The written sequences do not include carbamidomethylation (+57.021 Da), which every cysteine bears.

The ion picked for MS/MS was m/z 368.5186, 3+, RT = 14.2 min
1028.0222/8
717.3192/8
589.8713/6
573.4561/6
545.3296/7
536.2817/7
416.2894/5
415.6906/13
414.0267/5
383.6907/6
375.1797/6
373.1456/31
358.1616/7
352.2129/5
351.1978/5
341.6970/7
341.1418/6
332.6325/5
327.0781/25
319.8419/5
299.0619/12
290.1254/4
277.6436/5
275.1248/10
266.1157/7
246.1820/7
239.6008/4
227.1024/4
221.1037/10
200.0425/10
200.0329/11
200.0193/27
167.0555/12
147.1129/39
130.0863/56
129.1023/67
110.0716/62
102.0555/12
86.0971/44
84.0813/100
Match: M[Oxidation]HHHEGLVK
Conf.: 98%
Theoretical neutral mass: 1102.5342 Da
Matched intensity: 67%
Bonds covered: 6 of 8
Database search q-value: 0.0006
Order taken from the database: M1-H3
Matched peaks: 84.0813: Imm-K-NH3 | 86.0971: Imm-L/I | 102.0555: Imm-E | 110.0716: Imm-H | 129.1023: y1-H2O | 130.0863: y1-NH3 | 147.1129: y1 | 221.1037: b2-CH4SO | 246.1820: y2 | 341.6970: y6++ | 358.1616: b3-CH4SO | 373.1456: b6++ | 416.2894: y4 | 545.3296: y5

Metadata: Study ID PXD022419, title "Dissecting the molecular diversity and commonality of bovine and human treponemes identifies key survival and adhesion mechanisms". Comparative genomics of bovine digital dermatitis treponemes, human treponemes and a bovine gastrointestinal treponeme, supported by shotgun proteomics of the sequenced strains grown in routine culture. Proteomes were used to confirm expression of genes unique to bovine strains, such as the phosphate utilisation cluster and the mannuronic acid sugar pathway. Experimental condition: organism: Treponema phagedenis; material: cell pellet. Protease: trypsin. Acquisition was done on Q Exactive.